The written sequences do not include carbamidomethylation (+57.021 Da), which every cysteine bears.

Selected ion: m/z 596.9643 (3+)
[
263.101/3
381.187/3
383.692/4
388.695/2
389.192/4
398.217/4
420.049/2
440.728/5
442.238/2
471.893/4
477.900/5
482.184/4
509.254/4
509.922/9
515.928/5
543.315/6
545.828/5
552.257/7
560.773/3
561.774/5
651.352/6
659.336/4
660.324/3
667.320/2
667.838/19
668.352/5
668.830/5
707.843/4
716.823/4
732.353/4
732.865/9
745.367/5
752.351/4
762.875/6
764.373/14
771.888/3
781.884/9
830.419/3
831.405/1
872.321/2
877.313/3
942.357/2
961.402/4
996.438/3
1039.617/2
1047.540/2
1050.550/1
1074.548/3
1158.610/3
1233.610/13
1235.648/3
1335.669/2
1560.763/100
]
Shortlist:
* DLPETLNELHLDHN[Deamidated]K (confidence 30%)
* DLPETLN[Deamidated]ELHLDHNK (confidence 10%)
* none of these (confidence 60%)
These differ only in where the modification sits.
Assignments, assuming the first: 381.187 is y3-18, 552.257 is y9-17^2, 560.773 is y9^2, 659.336 is y11-17^2, 667.838 is y11^2, 732.353 is y12^2, 764.373 is y6, 771.888 is y13-18^2, 1233.610 is y10, 1560.763 is y13

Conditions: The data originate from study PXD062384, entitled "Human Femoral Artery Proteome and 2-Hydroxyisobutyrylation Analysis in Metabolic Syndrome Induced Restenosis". The sample derives from Homo sapiens. Proteolytic enzyme: trypsin. Recorded on timsTOF Pro. Note that fragments of known charge are reported as if singly charged.